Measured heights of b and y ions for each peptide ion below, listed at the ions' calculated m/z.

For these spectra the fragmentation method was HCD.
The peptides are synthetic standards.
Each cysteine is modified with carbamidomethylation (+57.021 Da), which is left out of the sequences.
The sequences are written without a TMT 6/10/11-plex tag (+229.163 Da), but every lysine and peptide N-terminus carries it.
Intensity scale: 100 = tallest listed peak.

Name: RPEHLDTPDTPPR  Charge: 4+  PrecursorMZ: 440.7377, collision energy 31
175.119 20 y1
185.116 12 y3++
235.640 2 y4++
250.480 2 b4+++
272.172 23 y2
306.687 6 b3++
326.517 24 b6+++
341.680 10 y6++
360.200 5 b7+++
369.224 52 y3
375.216 26 b4++
386.271 3 b1
430.893 2 b9+++
431.758 11 b5++
470.272 40 y4
489.272 100 b6++
539.796 39 b7++
585.299 18 y5
588.322 2 b8++
612.367 2 b3
645.836 26 b9++
682.352 9 y6
749.426 3 b4
977.537 1 b6

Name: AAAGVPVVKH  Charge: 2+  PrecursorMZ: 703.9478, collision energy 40
156.077 30 y1
301.207 38 b1
372.244 36 b2
404.766 3 y5++
443.282 30 b3
500.303 100 b4
513.335 31 y2
599.371 73 b5
612.403 19 y3
626.413 8 b9++
696.424 5 b6
711.471 3 y4
795.493 14 b7
808.524 42 y5
894.561 9 b8
907.593 3 y6
964.614 5 y7
1035.651 3 y8
1106.688 4 y9

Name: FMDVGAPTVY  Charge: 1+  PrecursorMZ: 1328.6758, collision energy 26
377.239 3 b1
479.250 6 y4
508.279 5 b2
623.306 28 b3
722.374 22 b4
779.396 22 b5
850.433 100 b6
947.486 4 b7
1048.533 13 b8
1147.602 34 b9

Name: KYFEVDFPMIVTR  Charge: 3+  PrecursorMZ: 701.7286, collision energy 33
175.119 27 y1
294.218 13 b1++
375.749 13 b2++
449.284 13 b3++
513.805 40 b4++
563.339 13 b5++
620.853 100 b6++
694.387 47 b7++
716.412 33 y6
742.913 7 b8++
808.433 20 b9++
863.481 33 y7
864.975 7 b10++
978.508 13 y8
1077.576 7 y9

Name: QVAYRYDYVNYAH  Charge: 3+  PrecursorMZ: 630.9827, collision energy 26
156.077 100 y1
227.114 17 y2
390.177 4 y3
424.253 3 b5++
457.297 2 b2
504.220 3 y4
528.334 3 b3
563.298 26 b7++
644.830 11 b8++
694.364 13 b9++
751.385 56 b10++
766.352 4 y6
767.360 1 y12++
832.917 53 b11++
868.436 93 b12++

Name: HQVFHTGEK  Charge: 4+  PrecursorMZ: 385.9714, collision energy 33
184.118 47 b1++
248.147 39 b2++
293.499 16 b5+++
297.682 12 b3++
346.189 4 b7+++
367.229 76 b1
371.216 6 b4++
376.276 100 y1
392.219 11 y8+++
400.727 19 y5++
439.745 7 b5++
474.261 5 y6++
495.288 25 b2
505.318 49 y2
562.340 95 y3
594.356 31 b3
663.387 39 y4
741.424 31 b4

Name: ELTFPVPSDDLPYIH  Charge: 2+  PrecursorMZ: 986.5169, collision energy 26
156.077 82 y1
269.161 33 y2
359.213 11 b1
432.224 4 y3
472.297 14 b2
529.277 84 y4
573.345 20 b3
642.361 39 y5
720.413 51 b4
757.388 11 y6
817.466 4 b5
916.534 100 b6
1056.500 26 y9
1100.619 3 b8
1155.568 1 y10
1215.646 13 b9
1252.621 20 y11
1330.673 43 b10
1399.689 5 y12
1443.757 58 b11
1500.737 3 y13
1613.821 2 y14
1703.873 7 b13
1816.957 11 b14

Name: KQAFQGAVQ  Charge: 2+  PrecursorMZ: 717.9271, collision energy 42
147.076 10 y1
246.145 2 y2
467.300 30 b4++
531.329 58 b5++
559.840 100 b6++
587.428 12 b1
595.358 26 b7++
644.893 2 b8++
715.487 9 b2
786.524 8 b3
933.592 6 b4
1061.651 4 b5
1118.672 5 b6
1189.709 2 b7

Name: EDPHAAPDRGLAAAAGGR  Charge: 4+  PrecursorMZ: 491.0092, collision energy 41
175.119 9 y1
289.162 3 y3
354.679 3 b4++
359.213 20 b1
360.199 5 y4
431.236 7 y5
450.262 19 y10++
464.248 11 y15+++
474.240 100 b2
502.273 7 y6
556.302 15 y12++
571.292 14 b3
573.310 11 y7
591.821 25 y13++
627.339 68 y14++
686.394 3 y8
695.869 11 y15++
743.416 10 y9